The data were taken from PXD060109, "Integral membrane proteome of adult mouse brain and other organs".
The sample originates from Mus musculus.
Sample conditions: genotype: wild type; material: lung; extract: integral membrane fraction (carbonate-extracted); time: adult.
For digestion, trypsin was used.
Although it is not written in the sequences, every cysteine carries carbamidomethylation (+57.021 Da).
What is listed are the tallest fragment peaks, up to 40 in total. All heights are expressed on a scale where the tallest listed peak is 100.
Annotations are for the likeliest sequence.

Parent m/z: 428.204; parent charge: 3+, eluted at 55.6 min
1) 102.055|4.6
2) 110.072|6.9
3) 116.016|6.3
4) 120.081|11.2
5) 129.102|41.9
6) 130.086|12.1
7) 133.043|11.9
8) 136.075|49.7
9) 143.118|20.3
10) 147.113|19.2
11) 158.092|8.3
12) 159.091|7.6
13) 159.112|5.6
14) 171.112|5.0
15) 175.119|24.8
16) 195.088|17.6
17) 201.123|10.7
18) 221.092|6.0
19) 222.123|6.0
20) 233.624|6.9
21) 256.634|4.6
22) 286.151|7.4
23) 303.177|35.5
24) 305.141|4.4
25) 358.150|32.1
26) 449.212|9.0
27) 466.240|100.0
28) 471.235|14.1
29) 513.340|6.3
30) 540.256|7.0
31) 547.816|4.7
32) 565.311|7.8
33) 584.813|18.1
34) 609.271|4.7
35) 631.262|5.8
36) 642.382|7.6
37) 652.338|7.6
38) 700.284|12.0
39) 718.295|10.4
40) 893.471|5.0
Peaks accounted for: 110.072 imm. H; 133.043 imm. C(cam); 136.075 imm. Y; 158.092 y1-17; 175.119 y1; 195.088 b2; 221.092 YG internal; 233.624 y4^2+; 286.151 y3-17; 303.177 y3; 358.150 b3; 449.212 y4-17; 466.240 y4; 471.235 b4; 565.311 y5; 631.262 b5; 652.338 y6; 700.284 b6-18; 718.295 b6
Interpretation: GHYLCSVYGAR
Confidence: near certain, 99%
Other possibilities: none
PTMs: only the fixed ones
Explained intensity: 64%
Bonds covered: 8 of 10
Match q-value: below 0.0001
Protein: Dehydrogenase/reductase SDR family member 1 (Dhrs1, Q99L04)
Location: 126-136
Taxon: Mus musculus